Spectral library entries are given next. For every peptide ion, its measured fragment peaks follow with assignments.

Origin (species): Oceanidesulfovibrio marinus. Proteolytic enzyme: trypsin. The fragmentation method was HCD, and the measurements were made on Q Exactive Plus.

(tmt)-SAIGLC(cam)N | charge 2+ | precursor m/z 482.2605
101.071 4
110.072 11
116.017 6
133.043 65 C(cam) immonium
133.061 62 y1
136.076 34
147.076 41
175.119 6
182.081 3
185.056 5
201.087 7
217.133 4
218.113 15
220.910 8
230.059 5
230.170 22 cleaved tag
231.043 9
233.128 4
240.135 3
258.054 4
259.038 8
261.123 4
274.121 3
275.080 12 y2-H2O
276.065 16 y2-NH3
293.091 37 y2
299.673 3
301.208 3
317.202 6 b1
359.212 7
360.244 5 a2
376.275 12
388.238 21 b2
430.249 10
449.809 32
467.776 4
473.291 4
473.329 9 a3
476.237 4
487.271 10
489.360 7
490.252 3
501.287 37
501.324 24 b3
504.298 4
515.302 4
557.342 3
558.344 100 b4
589.293 3
591.364 4
598.342 6
615.330 22
621.292 5
643.434 24 a5
671.428 49 b5
717.414 9
728.412 5
740.451 4
745.409 16
799.453 4
803.465 11 a6
807.466 11
816.447 4
831.458 7 b6
Confidence: high

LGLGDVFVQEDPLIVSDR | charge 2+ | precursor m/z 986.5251
110.072 6
120.081 6 F immonium
143.118 4 a2
171.113 12 b2
175.119 35 y1
183.113 9
219.149 5 int(VF-CO)
225.159 4
228.134 8 int(VQ)
230.170 8
247.144 12 int(VF)
272.124 11 int(GDV)
284.197 5 b3
286.139 15 int(LGD)
290.145 4 y2
325.150 13
329.145 4
340.186 6
343.161 22 int(GLGD)
357.212 4
362.170 4 int(DVF)
376.275 7
377.177 31 y3
385.207 4 int(LGDV)
396.224 4
410.240 14
411.220 4
414.234 10
419.192 6 int(GDVF)
424.218 6
428.250 4 a5
438.234 23 b5-H2O
442.229 16
456.245 21 b5
476.246 35 y4
487.251 4
509.309 5
510.291 12
518.260 4
527.319 15 a6
532.277 4
537.303 8 b6-H2O
555.314 8 b6
558.293 5
571.286 4
589.294 5
589.332 7 y5
657.359 5
661.357 4
661.858 5
674.389 6 a7
684.372 6 b7-H2O
688.367 5
702.379 8 b7
799.467 100 y7
914.494 19 y8
1043.536 21 y9
1127.605 9
1153.587 6 y10-H2O
1154.573 12 y10-NH3
1171.595 42 y10
1270.664 34 y11
1417.732 37 y12
1516.798 7 y13
Confidence: high

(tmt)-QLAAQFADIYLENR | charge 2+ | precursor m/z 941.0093
101.071 16 Q immonium
104.553 17
104.609 17
104.614 12
110.071 16
120.081 30 F immonium
136.075 34 Y immonium
159.091 36
175.119 57 y1
185.092 14
201.123 13
213.087 18
227.102 11
230.113 19
230.170 93 cleaved tag
231.097 16
237.123 12
248.180 42
263.103 15
272.134 13 y2-NH3
289.161 62 y2
314.134 15
330.233 25 a1
342.128 18
358.228 100 b1
376.275 32
406.210 19
414.291 17
458.280 12
471.312 61 b2
473.327 24
479.728 58
515.265 13
529.261 19
540.765 16
542.349 58 b3
561.325 36
564.780 15
575.276 14
613.386 35 b4
614.369 30
618.334 47
708.393 16
741.444 31 b5
807.434 67 y6
823.419 25
866.467 13
875.404 18
909.969 21
932.004 14 precursor-H2O²⁺
932.495 47 precursor-NH3²⁺
993.502 11 y8
1074.576 43 b8
1140.563 14 y9
1187.655 16 b9
1268.630 11 y10
1295.611 18
1339.660 25 y11
1410.701 26 y12
1465.620 25
1507.702 11
1523.782 22 y13
1722.887 15
1723.879 24
Confidence: high

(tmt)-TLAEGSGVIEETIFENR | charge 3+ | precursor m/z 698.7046
102.055 9 E immonium
120.081 49 F immonium
133.061 7
136.076 13
175.119 22 y1
213.087 7
215.139 17 int(TI)
227.102 22
230.170 12 cleaved tag
232.129 9
241.081 7 int(EE-H2O)
243.134 30 int(IE)
248.180 8
259.092 9 int(EE)
272.135 9 y2-NH3
277.118 30 int(FE)
289.161 37 y2
298.139 27
324.118 9
342.129 10
347.159 22
351.204 8
376.275 25
385.715 20
414.226 30
418.204 24 y3
419.239 30
444.302 8 b2
449.763 8
455.213 7
472.766 17
473.327 8
476.201 23
491.774 11
515.339 17 b3
529.307 7
558.344 9
565.272 68 y4
629.417 21
641.381 26
643.359 14
644.381 20 b4
671.430 8
678.356 27 y5
686.439 24
701.402 13 b5
756.444 46
757.478 14
779.404 37 y6
788.435 14 b6
800.468 8
827.444 8 b7-H2O
839.891 17
845.456 100 b7
908.447 36 y7
916.527 9 a8
944.525 79 b8
947.509 8
1019.478 11 y8-H2O
1037.489 48 y8
1053.578 19
1057.607 17 b9
1150.573 29 y9
1166.661 8
Confidence: high